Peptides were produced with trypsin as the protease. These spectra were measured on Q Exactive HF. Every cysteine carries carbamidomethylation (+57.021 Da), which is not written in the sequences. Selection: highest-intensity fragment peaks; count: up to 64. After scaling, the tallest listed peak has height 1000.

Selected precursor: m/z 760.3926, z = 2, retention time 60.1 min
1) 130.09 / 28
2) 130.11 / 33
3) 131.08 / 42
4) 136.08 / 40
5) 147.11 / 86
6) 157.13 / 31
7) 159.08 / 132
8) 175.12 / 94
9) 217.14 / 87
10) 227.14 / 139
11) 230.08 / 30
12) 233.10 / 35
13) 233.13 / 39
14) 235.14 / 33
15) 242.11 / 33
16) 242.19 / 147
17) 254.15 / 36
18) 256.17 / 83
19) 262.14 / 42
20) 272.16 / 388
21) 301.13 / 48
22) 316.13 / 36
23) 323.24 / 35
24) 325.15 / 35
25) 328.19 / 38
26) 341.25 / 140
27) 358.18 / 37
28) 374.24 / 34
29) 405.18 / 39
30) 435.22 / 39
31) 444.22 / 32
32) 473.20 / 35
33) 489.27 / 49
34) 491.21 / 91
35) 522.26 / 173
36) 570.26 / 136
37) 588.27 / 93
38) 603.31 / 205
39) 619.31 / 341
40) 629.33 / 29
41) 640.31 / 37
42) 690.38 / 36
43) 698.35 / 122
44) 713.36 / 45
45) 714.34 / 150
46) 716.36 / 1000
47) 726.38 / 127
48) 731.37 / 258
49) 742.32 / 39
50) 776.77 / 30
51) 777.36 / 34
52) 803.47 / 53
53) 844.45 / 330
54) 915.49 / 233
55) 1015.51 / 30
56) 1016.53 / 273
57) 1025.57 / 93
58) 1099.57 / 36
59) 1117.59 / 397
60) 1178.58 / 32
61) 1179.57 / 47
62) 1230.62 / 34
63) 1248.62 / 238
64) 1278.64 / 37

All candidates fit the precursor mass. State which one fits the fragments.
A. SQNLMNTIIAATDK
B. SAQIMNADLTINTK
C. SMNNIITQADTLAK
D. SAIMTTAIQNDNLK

Which one? D, SAIMTTAIQNDNLK.

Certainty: confident
Peak annotations: y(10) 1117.59, b(3) 272.16, y(7) 844.45, y(9) 1016.53, y(6) 731.37, y(11) 1248.62, y(8) 915.49, y(5) 603.31, y(6)-NH3 714.34, y(2)-H2O 242.19, b(2) 159.08, y(1) 147.11, y(4) 489.27, y(6)-H2O 713.36, a(2) 131.08, MTTA internal 405.18, y(10)-H2O 1099.57, b(3)-H2O 254.15, MT internal 233.10, y(11)-H2O 1230.62, y(3) 374.24, ND internal 230.08, y(1)-NH3 130.09